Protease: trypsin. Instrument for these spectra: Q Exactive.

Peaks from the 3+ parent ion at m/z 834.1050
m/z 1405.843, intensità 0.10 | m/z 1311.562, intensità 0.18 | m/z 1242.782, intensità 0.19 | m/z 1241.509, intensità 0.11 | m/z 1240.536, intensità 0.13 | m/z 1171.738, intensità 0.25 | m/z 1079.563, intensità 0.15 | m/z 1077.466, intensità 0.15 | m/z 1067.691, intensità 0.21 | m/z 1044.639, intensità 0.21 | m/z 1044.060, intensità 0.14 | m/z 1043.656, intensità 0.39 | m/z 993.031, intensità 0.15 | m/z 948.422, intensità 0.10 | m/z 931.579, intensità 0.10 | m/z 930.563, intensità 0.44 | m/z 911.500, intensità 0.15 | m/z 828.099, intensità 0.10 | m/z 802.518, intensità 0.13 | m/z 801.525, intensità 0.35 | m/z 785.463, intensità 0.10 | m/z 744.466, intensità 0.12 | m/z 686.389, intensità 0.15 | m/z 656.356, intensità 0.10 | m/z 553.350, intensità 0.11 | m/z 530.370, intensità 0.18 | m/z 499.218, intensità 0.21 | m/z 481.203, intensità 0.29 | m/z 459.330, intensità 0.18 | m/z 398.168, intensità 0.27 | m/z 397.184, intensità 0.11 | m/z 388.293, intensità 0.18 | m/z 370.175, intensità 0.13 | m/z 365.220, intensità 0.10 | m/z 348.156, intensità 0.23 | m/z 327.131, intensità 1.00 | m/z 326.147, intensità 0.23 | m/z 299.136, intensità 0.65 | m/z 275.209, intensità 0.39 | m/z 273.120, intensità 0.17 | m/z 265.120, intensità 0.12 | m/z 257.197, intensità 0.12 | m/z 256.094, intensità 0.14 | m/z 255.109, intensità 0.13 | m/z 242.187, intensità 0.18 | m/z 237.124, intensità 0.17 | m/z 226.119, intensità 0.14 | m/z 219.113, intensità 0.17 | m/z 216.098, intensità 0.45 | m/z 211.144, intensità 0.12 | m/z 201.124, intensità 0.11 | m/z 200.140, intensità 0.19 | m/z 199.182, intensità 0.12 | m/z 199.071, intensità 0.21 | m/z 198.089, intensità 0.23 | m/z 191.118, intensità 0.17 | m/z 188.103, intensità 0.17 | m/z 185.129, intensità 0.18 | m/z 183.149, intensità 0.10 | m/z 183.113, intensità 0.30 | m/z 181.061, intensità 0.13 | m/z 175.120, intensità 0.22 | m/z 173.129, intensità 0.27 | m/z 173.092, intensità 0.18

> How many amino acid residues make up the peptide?
Peptide length = 24 residues.

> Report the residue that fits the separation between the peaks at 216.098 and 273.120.
Between the peaks lies a gap of 57.022, matching glycine (G), for which the residue mass is 57.021.

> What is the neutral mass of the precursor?
Neutral mass = 3 × (m/z − 1.00728) = 2499.293 Da.

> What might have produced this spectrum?
QSGAATYTADEYAKLEGTLAALKK
P(correct): 0.99

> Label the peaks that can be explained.
- internal-AT, 173.09
- internal-LA, 185.13
- a2, 188.10
- b2-H2O, 198.09
- b2-NH3, 199.07
- internal-AK, 200.14
- b2, 216.10
- internal-TY-CO, 237.12
- internal-KL, 242.19
- b3-H2O, 255.11
- b3-NH3, 256.09
- y2-H2O, 257.20
- internal-TY, 265.12
- b3, 273.12
- y2, 275.21
- b4-H2O, 326.15
- b4-NH3, 327.13
- y3, 388.29
- b5-H2O, 397.18
- b5-NH3, 398.17
- y4, 459.33
- b6-NH3, 499.22
- y5, 530.37
- y8, 801.53
- precursor-H2O^3, 828.10
- y17^2, 911.50
- y9, 930.56
- y18^2, 993.03
- y10, 1043.66
- y11, 1171.74
- b12-NH3, 1241.51
- y12, 1242.78
- b13-H2O, 1311.56
- y13, 1405.84